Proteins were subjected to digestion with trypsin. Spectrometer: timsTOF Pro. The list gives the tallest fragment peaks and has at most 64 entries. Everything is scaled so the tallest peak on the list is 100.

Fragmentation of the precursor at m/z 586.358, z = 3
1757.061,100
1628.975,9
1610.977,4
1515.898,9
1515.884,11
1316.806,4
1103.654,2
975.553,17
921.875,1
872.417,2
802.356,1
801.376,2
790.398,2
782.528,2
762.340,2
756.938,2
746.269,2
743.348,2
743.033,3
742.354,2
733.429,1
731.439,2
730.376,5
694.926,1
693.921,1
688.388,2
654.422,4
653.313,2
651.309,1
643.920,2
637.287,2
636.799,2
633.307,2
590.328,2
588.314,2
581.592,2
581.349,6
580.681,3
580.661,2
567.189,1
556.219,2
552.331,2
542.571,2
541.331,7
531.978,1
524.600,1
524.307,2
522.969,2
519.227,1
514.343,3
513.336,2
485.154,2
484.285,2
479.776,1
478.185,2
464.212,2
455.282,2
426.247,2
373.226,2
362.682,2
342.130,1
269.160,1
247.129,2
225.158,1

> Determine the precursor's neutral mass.
The m/z less the proton mass (1.00728), all multiplied by 3, is 1756.052 Da.

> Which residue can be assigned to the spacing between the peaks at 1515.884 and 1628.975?
For a gap of 113.091, the match is leucine or isoleucine (L/I), with residue mass 113.084.

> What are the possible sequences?
KIEAVIKPFKLDEVK
Confidence: confident

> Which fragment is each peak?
{"225.16": "b(2)-NH3", "373.23": "int KPF", "479.78": "y(8)-NH3++", "524.31": "b(5)-NH3", "541.33": "b(5)", "552.33": "y(9)++", "580.68": "p-NH3+++", "654.42": "b(6)", "693.92": "y(12)++", "731.44": "y(6)", "782.53": "b(7)", "975.55": "y(8)", "1103.65": "y(9)", "1515.88": "y(13)", "1610.98": "b(14)", "1628.98": "y(14)", "1757.06": "p"}

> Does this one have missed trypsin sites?
2 in total, after K1 and K10.

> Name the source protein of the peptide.
Nitrogen regulatory protein P-II (glnB, A0A0H3C8U4), residues 3 to 17.

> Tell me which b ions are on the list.
b5, b6, b7 and b14.